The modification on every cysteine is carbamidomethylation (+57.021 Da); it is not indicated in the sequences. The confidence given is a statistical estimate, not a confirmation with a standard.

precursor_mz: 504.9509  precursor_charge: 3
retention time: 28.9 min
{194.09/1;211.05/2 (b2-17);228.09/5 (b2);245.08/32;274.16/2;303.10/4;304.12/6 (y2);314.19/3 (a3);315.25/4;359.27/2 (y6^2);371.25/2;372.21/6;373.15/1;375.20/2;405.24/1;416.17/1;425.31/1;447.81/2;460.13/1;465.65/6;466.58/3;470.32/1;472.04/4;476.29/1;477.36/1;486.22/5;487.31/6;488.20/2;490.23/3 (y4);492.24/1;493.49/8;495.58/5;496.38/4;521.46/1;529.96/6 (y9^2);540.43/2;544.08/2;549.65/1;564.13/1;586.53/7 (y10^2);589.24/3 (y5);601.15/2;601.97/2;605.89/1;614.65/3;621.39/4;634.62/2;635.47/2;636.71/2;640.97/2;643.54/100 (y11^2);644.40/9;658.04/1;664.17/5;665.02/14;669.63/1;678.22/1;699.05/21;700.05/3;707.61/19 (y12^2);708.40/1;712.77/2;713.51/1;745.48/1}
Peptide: VQNLEIVKVDAER (confidence 99%)
Elemental formula: C65H113N19O22 | Theoretical neutral mass: 1511.8308 Da | Error: +0.1 ppm | Share of listed intensity explained: 44% | Backbone bonds with an ion: 8 of 12 | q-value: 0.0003 | Organism: Bacillus subtilis | Measured neutral mass: 1511.831 Da | Cleavage: one end was not made by the enzyme | Order taken from the database: E5-V7, D10-A11, E12-R13

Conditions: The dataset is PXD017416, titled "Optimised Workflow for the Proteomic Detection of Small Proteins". The sample was taken from Bacillus subtilis subsp. subtilis str. 168. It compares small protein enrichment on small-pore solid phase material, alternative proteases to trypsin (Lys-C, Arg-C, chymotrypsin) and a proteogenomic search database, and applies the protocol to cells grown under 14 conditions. Conditions of this sample: strain: 168 trp+; material: cells (intracellular proteins); extract: Arg-C digest; method: LTQ Orbitrap Elite, CID. Digestion protease: trypsin. MS2 fragmentation method: CID. Fragment m/z values are accurate only to about 0.5.